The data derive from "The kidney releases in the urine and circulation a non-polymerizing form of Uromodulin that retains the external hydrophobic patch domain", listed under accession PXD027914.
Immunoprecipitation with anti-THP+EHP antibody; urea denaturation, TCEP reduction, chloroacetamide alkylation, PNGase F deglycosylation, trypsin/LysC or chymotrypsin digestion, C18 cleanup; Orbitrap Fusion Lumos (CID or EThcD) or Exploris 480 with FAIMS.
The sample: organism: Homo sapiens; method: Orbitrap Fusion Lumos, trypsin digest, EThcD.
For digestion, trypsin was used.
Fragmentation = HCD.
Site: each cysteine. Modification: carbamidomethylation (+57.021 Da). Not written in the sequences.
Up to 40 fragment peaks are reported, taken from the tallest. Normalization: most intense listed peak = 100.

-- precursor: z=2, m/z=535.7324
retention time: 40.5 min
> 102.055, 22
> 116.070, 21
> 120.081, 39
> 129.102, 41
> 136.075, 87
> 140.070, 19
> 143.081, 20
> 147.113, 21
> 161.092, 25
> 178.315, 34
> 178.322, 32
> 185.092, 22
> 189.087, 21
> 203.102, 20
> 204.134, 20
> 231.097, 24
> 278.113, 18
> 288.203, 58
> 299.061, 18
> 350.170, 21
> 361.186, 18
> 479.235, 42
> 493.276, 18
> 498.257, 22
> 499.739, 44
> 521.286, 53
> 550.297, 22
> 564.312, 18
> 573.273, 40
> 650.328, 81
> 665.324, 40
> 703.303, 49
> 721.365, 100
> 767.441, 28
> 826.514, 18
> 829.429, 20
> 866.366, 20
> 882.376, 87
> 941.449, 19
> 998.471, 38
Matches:
1) STGCDFDLR, probability 0.50
2) STGCDFDIR, probability 0.50
Labelled peaks (best match): y7 at 882.376; y2 at 288.203; y5 at 665.324; imm F at 120.081; a2 at 161.092; y4 at 550.297; b2 at 189.087
Apparently also in the isolation window: QTTEFGGYAESMRK/3 at m/z 535.58, with y1 at 147.113; y4 at 521.286; y5 at 650.328; y6 at 721.365; y8 at 941.449; y9 at 998.471